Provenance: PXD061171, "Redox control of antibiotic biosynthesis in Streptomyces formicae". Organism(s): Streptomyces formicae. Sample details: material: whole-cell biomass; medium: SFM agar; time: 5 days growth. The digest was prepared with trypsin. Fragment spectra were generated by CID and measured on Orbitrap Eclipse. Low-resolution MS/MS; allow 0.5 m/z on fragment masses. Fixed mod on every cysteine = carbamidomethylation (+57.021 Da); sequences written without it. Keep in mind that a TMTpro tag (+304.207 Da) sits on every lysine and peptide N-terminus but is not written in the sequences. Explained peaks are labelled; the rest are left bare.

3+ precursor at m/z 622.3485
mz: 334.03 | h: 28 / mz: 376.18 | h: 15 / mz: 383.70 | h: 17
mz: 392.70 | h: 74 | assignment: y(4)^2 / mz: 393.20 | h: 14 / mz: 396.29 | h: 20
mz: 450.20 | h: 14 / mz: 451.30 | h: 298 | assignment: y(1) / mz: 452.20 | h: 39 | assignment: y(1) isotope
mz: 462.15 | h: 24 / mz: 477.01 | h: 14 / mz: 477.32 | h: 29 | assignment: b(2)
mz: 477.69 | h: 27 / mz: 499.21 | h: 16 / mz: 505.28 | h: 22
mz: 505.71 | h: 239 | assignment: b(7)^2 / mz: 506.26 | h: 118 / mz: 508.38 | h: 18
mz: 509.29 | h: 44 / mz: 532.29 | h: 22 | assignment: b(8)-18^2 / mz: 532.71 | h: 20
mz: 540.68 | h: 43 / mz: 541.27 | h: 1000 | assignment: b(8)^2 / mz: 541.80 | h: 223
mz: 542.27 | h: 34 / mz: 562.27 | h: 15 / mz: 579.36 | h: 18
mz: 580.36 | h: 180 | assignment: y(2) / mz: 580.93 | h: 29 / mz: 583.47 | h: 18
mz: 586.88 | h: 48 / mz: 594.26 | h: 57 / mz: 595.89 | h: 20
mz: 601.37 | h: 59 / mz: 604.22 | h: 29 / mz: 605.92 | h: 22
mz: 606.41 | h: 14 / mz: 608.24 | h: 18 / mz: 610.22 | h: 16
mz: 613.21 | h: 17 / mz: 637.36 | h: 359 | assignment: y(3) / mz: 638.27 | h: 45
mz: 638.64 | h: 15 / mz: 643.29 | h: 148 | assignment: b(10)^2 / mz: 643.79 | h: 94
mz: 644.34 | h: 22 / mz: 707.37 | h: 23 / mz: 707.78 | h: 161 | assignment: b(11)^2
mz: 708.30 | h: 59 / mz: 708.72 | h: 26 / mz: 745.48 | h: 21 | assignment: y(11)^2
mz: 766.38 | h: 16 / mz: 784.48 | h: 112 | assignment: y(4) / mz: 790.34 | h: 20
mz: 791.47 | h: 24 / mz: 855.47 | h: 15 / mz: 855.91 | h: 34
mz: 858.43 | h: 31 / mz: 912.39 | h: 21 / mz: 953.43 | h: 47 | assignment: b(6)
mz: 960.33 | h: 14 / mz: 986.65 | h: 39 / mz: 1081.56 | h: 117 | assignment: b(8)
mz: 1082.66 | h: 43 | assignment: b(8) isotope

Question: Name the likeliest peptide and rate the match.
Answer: ATLEAYGAFGEK
Probability correct: 99%
Also possible: nothing close

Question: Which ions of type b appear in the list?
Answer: b2, b6, b7, b8, b10 and b11.

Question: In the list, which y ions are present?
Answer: y1, y2, y3, y4 and y11.